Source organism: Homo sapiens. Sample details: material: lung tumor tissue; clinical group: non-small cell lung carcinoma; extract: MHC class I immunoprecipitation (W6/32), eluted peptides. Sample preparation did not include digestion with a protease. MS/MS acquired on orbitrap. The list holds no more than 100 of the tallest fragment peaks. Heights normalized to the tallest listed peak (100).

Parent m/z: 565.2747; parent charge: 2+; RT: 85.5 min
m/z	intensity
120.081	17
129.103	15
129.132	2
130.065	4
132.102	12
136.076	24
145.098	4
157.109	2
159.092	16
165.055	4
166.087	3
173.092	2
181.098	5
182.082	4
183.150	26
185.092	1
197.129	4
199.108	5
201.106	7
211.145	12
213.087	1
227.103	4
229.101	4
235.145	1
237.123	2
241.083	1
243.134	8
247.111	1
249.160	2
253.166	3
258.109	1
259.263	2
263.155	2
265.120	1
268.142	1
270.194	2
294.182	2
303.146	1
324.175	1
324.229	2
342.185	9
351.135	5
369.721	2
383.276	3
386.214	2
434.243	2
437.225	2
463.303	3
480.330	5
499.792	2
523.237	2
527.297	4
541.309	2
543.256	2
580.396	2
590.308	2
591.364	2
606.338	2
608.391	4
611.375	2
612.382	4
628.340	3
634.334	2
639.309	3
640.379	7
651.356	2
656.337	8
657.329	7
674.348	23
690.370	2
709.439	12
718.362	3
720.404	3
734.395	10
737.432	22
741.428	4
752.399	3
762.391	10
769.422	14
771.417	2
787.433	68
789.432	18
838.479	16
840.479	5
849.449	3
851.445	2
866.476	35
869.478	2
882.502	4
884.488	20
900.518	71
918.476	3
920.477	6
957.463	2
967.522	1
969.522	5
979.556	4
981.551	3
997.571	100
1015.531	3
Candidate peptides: {"TAGRFTQWY": 0.90}
Modifications: none
Share of listed intensity explained: 12%
Cleavages seen: 5 of 8
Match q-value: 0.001
Taxon: Homo sapiens
Order not fixed by the main ion series: T1-A2, G3-R4, F5-T6
Marked peaks: 182.082 [y_1], 957.463 [y_7], 173.092 [b_2], 386.214 [b_4], 634.334 [b_6], 762.391 [b_7], 145.098 [a_2], 606.338 [a_6], 734.395 [a_7], 120.081 [imm. F], 136.076 [imm. Y], 159.092 [imm. W]